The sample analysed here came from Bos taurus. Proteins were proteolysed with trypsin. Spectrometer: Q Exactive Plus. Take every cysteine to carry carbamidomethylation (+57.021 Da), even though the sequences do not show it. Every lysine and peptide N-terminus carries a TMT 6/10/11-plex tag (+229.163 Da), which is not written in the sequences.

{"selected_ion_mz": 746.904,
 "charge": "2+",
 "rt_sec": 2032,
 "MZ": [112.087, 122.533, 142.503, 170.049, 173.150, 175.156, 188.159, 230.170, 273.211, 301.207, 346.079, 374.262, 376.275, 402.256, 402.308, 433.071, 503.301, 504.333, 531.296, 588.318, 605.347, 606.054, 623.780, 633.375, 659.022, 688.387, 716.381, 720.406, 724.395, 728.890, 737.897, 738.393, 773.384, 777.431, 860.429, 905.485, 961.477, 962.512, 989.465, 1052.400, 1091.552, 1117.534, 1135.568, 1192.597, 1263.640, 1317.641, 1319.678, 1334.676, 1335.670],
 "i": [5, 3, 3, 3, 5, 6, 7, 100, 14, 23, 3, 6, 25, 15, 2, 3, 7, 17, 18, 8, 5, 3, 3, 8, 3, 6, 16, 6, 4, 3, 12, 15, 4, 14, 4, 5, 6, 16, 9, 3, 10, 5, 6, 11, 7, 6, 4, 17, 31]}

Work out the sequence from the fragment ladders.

Precursor neutral mass is 1491.793 Da (m/z 746.904, charge state 2+).

y fragments, read from the C-terminus, starting with one water and one proton (19.018):
y1 376.275: +357.257 = K(+229.16)
y2 504.333: +128.058 = Q
y3 633.375: +129.042 = E
y4 720.406: +87.031 = S
y5 777.431: +57.025 = G
y6 905.485: +128.054 = Q
y7 962.512: +57.027 = G
y8 1091.552: +129.040 = E
y9 1192.597: +101.045 = T
Beyond the last y ion, up to the whole peptide (MH+): 300.20 = A with the terminal +229.16

From a start of one proton (1.007), the b ions read from the N-terminal end:
b1 301.207: +300.200 = A with the terminal +229.16
b2 402.256: +101.049 = T
b3 531.296: +129.040 = E
b4 588.318: +57.022 = G
b5 716.381: +128.063 = Q
b7 860.429: +144.048 = maybe G + S; order not shown
b8 989.465: +129.036 = E
b9 1117.534: +128.069 = Q
(MH+ - H2O) less the final b ion: 357.26 = K(+229.16)

The peptide assignment is ATEGQGSEQK, for which the calculated mass is 1491.793 Da.

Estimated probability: 99%
Identified fragments:
mz,ion
376.275,y1
504.333,y2
633.375,y3
720.406,y4
777.431,y5
905.485,y6
962.512,y7
1091.552,y8
1192.597,y9
301.207,b1
402.256,b2
531.296,b3
588.318,b4
716.381,b5
860.429,b7
989.465,b8
1117.534,b9
273.211,a1
374.262,a2
503.301,a3
961.477,a8
737.897,precursor-H2O(2+)
738.393,precursor-NH3(2+)
230.170,intact tag